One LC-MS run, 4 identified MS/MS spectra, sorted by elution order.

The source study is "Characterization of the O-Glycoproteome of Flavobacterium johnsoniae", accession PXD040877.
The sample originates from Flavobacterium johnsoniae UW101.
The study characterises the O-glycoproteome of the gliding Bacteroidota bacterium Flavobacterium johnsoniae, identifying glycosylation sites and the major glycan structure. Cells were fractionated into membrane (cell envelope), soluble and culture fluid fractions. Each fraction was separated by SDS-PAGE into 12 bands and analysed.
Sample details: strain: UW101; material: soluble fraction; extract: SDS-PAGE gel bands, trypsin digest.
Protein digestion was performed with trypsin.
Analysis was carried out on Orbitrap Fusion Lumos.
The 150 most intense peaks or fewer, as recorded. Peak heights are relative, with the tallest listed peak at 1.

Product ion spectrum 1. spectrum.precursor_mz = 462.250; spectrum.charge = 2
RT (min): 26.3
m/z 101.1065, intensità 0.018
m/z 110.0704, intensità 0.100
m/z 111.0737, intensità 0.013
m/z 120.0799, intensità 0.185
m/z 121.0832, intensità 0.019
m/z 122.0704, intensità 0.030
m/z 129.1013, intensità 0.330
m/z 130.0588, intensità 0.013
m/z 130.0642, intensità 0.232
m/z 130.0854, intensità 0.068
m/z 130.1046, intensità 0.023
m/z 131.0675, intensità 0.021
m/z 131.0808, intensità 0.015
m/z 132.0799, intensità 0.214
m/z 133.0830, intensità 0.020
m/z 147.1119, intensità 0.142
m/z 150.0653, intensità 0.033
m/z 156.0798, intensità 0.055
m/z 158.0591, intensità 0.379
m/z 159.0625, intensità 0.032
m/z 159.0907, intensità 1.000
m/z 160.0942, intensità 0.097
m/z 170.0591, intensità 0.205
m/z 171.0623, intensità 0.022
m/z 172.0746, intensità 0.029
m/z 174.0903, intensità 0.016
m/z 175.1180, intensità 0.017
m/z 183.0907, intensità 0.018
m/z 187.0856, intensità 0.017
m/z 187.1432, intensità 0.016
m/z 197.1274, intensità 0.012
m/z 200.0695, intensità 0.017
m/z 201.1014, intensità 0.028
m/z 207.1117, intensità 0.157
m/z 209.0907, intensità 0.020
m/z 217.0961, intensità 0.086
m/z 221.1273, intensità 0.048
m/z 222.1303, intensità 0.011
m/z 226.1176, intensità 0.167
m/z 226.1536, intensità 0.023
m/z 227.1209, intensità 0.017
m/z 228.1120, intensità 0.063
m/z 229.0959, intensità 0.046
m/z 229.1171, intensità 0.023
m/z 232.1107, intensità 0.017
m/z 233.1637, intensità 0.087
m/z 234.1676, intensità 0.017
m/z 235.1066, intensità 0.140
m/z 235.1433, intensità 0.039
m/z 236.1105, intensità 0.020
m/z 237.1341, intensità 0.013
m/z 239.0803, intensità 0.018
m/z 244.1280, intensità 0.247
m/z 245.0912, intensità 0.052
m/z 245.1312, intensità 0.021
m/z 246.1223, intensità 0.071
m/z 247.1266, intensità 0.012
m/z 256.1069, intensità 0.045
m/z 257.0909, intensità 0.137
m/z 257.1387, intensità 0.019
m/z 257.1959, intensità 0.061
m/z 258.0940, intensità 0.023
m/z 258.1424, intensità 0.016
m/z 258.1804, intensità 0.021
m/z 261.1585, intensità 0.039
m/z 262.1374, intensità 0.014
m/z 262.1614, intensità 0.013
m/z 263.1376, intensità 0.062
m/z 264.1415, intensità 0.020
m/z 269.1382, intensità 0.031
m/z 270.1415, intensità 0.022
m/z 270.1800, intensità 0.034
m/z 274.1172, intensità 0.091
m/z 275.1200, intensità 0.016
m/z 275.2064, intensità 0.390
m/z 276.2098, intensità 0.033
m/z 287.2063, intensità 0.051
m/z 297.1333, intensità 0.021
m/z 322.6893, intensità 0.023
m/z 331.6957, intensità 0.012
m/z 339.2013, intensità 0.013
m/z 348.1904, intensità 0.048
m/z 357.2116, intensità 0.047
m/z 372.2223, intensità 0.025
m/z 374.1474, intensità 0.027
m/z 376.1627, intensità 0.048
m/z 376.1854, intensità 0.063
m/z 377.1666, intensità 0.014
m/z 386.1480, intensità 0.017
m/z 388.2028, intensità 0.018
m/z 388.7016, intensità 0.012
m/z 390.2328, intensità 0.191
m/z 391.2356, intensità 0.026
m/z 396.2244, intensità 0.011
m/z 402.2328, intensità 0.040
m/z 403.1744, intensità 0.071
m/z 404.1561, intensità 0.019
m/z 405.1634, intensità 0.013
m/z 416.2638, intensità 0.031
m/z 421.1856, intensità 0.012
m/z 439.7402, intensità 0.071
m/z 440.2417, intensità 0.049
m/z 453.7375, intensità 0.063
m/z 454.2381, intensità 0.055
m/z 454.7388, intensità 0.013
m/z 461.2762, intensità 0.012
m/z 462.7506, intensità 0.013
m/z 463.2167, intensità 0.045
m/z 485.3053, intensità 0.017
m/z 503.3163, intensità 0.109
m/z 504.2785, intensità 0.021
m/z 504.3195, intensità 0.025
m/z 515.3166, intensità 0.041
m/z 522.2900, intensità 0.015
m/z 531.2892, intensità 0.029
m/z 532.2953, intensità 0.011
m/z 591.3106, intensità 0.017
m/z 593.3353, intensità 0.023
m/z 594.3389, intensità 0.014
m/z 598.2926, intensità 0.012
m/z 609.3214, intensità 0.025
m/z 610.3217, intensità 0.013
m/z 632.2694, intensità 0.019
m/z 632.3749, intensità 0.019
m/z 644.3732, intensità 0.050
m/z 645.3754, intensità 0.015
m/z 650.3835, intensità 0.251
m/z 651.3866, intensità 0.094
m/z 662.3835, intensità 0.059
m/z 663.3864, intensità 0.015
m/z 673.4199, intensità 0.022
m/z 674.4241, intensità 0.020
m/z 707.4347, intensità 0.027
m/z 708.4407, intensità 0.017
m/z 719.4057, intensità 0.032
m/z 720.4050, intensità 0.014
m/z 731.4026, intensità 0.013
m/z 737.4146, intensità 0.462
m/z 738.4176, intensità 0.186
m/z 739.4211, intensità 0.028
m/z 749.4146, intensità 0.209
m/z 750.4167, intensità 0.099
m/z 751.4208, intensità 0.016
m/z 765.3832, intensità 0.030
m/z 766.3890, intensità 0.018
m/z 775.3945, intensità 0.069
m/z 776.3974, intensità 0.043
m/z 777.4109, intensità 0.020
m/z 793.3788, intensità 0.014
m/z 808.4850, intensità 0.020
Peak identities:
147.11 → y1 +K
275.21 → y2 +K
390.23 → y3 +D
503.32 → y4 +I
650.38 → y5 +F
737.41 → y6 +S
274.12 → b2 +WS
421.19 → b3 +F
129.10 → y1-H2O
130.09 → y1-NH3
257.20 → y2-H2O
258.18 → y2-NH3
372.22 → y3-H2O
485.31 → y4-H2O
632.37 → y5-H2O
719.41 → y6-H2O
256.11 → b2-H2O
403.17 → b3-H2O
246.12 → a2
453.74 → p-NH3++
207.11 → int(SF-CO)
217.10 → int(SF-H2O)
229.12 → int(ID)
233.16 → int(FI-CO)
235.11 → int(SF)
244.13 → int(DK)
261.16 → int(FI)
348.19 → int(SFI)
357.21 → int(IDK)
376.19 → int(FID)
463.22 → int(SFID)
504.28 → int(FIDK)
101.11 → immonium K
120.08 → immonium F
159.09 → immonium W
121.08 → immonium F 13C
160.09 → immonium W 13C
234.17 → int(FI-CO) 13C
236.11 → int(SF) 13C
245.13 → int(DK) 13C
247.13 → a2 13C
262.16 → int(FI) 13C
275.12 → b2 13C
276.21 → y2 13C
391.24 → y3 13C
454.24 → p-NH3++ 13C
454.74 → p-NH3++ 13C2
504.32 → y4 13C
651.39 → y5 13C
720.41 → y6-H2O 13C
738.42 → y6 13C
739.42 → y6 13C2
Possible sequences:
#1 WSFIDKK: very high

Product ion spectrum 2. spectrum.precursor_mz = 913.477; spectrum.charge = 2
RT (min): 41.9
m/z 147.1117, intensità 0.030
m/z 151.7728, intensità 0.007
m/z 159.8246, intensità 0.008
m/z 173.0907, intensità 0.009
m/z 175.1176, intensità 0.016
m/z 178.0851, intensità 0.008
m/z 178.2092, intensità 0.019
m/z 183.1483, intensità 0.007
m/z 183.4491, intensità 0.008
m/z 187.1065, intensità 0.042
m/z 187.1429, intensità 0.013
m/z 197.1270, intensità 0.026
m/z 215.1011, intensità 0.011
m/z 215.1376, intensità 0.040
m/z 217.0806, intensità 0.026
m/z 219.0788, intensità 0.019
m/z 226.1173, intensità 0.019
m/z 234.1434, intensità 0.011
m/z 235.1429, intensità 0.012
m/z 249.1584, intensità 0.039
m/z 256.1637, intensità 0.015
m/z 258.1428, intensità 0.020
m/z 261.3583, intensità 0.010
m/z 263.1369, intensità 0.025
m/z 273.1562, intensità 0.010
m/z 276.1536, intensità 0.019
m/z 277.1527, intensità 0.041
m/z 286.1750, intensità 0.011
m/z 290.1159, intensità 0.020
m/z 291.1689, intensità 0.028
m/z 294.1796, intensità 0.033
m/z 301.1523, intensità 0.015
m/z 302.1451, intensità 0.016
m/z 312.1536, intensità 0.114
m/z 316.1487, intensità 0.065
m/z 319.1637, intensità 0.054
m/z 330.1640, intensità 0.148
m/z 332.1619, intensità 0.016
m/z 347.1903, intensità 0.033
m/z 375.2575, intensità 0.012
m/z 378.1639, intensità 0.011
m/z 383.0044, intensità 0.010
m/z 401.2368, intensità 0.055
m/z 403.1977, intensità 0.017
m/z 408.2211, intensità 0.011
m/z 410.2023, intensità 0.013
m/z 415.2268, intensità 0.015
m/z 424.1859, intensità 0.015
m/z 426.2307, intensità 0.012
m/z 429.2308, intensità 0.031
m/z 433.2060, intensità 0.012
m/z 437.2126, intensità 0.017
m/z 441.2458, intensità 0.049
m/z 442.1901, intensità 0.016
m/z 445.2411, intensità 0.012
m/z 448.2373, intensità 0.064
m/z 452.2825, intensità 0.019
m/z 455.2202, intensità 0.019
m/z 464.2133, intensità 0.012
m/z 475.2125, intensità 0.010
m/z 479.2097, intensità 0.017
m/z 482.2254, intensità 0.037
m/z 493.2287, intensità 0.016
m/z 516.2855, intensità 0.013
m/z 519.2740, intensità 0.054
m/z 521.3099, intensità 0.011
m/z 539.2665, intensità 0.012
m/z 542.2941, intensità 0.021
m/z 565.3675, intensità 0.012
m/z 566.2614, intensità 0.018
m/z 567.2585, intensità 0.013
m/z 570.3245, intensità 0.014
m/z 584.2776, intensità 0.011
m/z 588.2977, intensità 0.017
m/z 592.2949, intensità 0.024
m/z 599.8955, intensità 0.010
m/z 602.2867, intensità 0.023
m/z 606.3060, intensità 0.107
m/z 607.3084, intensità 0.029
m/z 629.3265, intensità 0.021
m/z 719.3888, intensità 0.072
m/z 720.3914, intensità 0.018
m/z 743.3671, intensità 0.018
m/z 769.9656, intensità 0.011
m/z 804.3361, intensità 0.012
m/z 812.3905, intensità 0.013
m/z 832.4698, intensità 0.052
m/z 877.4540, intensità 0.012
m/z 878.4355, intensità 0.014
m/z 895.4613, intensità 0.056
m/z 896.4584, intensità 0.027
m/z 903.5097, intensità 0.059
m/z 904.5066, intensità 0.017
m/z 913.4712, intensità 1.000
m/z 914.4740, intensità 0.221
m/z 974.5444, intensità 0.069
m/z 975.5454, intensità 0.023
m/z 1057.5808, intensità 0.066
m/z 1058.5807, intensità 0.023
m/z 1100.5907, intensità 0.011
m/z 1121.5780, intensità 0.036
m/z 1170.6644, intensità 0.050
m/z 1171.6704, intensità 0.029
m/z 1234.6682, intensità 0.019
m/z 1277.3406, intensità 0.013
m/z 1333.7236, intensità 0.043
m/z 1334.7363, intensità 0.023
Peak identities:
147.11 → y1 +K
276.15 → y2 +E
347.19 → y3 +A
448.24 → y4 +T
519.27 → y5 +A
606.31 → y6 +S
719.39 → y7 +L
832.47 → y8 +L
903.51 → y9 +A
974.54 → y10 +A
1121.58 → y11 +M[+15.9949]
1234.67 → y12 +L
215.14 → b2 +IT
330.16 → b3 +D
429.23 → b4 +V
592.29 → b5 +Y
258.14 → y2-H2O
588.30 → y6-H2O
1057.58 → y11-CH4SO
1170.66 → y12-CH4SO
1333.72 → y13-CH4SO
197.13 → b2-H2O
312.15 → b3-H2O
187.14 → a2
401.24 → a4
173.09 → int(AT)
187.11 → int(DV-CO)
215.10 → int(DV)
217.08 → int(TD)
219.08 → int(M[+15.9949]A)
235.14 → int(VY-CO)
249.16 → int(YL-CO)
256.16 → int(AAL)
263.14 → int(VY)
277.15 → int(YL)
290.12 → int(M[+15.9949]AA)
316.15 → int(TDV)
332.16 → int(LM[+15.9949]A)
378.16 → int(DVY)
403.20 → int(LM[+15.9949]AA)
424.19 → int(YLM[+15.9949])
479.21 → int(TDVY)
607.31 → y6 13C
720.39 → y7 13C
904.51 → y9 13C
975.55 → y10 13C
1058.58 → y11-CH4SO 13C
1171.67 → y12-CH4SO 13C
1334.74 → y13-CH4SO 13C
Possible sequences:
#1 ITDVYLM[+15.9949]AALLSATAEK: very high

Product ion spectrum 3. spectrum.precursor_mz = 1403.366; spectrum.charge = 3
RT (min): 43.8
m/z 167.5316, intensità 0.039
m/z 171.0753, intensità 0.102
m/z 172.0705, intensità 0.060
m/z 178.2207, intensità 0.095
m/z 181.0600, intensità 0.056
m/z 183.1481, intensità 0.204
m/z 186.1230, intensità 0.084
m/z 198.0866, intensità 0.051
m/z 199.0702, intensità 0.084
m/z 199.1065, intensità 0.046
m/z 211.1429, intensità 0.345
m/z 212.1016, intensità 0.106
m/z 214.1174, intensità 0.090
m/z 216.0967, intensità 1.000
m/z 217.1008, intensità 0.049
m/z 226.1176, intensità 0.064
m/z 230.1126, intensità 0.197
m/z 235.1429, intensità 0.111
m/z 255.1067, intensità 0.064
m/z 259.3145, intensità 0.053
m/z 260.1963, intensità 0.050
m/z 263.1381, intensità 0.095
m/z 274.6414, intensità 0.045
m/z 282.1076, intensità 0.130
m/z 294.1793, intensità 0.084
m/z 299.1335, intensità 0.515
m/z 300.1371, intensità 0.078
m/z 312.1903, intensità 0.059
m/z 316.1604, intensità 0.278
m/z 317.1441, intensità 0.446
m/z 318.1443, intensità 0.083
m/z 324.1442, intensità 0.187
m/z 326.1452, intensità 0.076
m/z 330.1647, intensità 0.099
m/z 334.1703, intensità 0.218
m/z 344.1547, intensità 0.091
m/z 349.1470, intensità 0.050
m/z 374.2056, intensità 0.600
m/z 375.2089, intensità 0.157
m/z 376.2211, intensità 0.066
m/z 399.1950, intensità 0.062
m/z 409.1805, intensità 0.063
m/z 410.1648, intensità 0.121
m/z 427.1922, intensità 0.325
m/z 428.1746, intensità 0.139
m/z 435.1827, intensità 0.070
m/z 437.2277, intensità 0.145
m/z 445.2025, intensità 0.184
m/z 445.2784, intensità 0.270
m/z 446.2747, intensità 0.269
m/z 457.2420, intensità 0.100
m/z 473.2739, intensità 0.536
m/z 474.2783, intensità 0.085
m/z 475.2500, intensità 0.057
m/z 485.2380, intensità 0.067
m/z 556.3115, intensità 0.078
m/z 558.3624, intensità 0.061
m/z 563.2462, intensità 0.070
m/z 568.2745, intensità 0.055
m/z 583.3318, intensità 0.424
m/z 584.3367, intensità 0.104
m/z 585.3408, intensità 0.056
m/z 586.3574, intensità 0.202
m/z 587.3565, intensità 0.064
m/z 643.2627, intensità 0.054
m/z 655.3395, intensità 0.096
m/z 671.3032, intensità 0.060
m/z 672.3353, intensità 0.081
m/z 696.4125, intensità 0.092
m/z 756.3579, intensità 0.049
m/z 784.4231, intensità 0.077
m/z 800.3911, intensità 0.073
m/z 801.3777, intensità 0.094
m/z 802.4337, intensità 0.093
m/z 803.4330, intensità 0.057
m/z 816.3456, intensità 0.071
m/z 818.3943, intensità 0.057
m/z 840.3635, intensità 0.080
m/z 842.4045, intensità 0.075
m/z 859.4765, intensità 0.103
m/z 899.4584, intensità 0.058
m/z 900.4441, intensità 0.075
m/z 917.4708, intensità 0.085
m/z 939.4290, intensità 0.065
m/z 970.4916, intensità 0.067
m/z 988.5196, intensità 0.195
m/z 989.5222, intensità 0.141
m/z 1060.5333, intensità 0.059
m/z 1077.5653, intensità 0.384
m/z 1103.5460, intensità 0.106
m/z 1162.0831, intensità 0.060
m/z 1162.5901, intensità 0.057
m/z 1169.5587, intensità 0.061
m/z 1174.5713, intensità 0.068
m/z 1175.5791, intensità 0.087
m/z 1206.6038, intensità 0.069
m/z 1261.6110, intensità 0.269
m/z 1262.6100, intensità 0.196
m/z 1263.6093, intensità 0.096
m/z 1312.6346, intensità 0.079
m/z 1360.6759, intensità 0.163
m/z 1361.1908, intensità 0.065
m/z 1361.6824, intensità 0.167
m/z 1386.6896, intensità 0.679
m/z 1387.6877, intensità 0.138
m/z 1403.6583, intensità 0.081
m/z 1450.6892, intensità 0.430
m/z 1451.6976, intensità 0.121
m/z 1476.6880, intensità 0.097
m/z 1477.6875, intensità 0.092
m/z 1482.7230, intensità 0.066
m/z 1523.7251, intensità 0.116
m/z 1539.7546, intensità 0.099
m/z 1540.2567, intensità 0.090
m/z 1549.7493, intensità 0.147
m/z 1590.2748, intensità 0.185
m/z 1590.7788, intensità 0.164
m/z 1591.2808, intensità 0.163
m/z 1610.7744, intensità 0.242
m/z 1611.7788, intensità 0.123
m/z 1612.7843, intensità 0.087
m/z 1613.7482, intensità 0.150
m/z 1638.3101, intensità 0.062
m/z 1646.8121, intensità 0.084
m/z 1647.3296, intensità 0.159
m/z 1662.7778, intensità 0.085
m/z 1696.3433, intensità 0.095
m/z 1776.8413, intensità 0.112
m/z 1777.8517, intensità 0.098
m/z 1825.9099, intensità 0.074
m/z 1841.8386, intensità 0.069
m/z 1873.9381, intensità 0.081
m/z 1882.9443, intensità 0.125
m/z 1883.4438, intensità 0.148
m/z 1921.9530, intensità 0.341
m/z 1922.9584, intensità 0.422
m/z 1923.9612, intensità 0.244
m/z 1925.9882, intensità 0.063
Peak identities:
260.20 → y2 +LK
446.27 → y3 +W
583.33 → y4 +H
696.41 → y5 +L
859.48 → y6 +Y
988.52 → y7 +E
1103.55 → y8 +D
1174.57 → y9 +A
1261.61 → y10 +S
1360.68 → y11 +V
1523.73 → y12 +Y
1610.77 → y13 +S
1921.95 → y16 +PTI
216.10 → b2 +TN
317.14 → b3 +T
445.20 → b4 +Q
655.34 → b6 +PL
818.39 → b7 +Y
917.47 → b8 +V
672.34 → y11-NH3++
1060.53 → y18-NH3++
1873.94 → y33-NH3++
198.09 → b2-H2O
199.07 → b2-NH3
299.13 → b3-H2O
427.19 → b4-H2O
428.17 → b4-NH3
800.39 → b7-H2O
801.38 → b7-NH3
899.46 → b8-H2O
900.44 → b8-NH3
294.18 → int(PTI-H2O)
312.19 → int(PTI)
326.15 → int(NTQ-H2O)
330.16 → int(ITD)
344.15 → int(NTQ)
374.21 → int(PLY)
376.22 → int(LYV)
399.20 → int(GNNL)
437.23 → int(LHW)
473.27 → int(PLYV)
586.36 → int(PLYVI)
217.10 → b2 13C
300.14 → b3-H2O 13C
318.14 → b3 13C
375.21 → int(PLY) 13C
474.28 → int(PLYV) 13C
584.34 → y4 13C
585.34 → y4 13C2
587.36 → int(PLYVI) 13C
989.52 → y7 13C
1175.58 → y9 13C
1262.61 → y10 13C
1263.61 → y10 13C2
1361.68 → y11 13C
1611.78 → y13 13C
1612.78 → y13 13C2
1922.96 → y16 13C
1923.96 → y16 13C2
Possible sequences:
#1 TNTQPLYVITDLEGNNLNASKPTISYVSADEYLHWLK: very high

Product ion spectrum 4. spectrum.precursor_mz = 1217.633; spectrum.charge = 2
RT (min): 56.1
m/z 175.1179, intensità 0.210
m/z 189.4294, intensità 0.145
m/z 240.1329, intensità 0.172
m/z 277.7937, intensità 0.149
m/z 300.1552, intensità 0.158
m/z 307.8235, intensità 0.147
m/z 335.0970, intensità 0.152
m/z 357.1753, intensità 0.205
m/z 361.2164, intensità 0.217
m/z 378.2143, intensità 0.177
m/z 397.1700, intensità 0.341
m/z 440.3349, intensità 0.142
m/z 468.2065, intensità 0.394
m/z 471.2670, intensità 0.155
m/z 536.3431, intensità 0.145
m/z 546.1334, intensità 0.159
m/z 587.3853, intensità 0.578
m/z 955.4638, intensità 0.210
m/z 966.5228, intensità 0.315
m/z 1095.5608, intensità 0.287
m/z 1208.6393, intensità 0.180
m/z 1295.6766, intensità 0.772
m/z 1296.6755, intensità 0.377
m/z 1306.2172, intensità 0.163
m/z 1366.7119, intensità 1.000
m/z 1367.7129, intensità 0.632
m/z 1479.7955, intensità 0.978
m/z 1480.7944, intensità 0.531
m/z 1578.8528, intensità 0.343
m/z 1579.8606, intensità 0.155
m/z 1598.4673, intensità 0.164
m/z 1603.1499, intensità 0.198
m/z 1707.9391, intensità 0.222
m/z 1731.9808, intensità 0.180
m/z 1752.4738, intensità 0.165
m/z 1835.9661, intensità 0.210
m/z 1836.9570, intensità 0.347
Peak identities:
175.12 → y1 +R
361.22 → y3 +SV
587.39 → y5 +II
966.52 → y8 +TYD
1095.56 → y9 +E
1208.64 → y10 +I
1295.68 → y11 +S
1366.71 → y12 +A
1479.80 → y13 +I
1578.85 → y14 +V
1835.97 → y16 +EQ
955.46 → b9
397.17 → b4-H2O
468.21 → b5-H2O
300.16 → int(VEA)
357.18 → int(EQV)
1296.68 → y11 13C
1367.71 → y12 13C
1480.79 → y13 13C
1579.86 → y14 13C
1836.96 → y16 13C
Possible sequences:
#1 EGVEALEQVIASIETYDIISVR: very high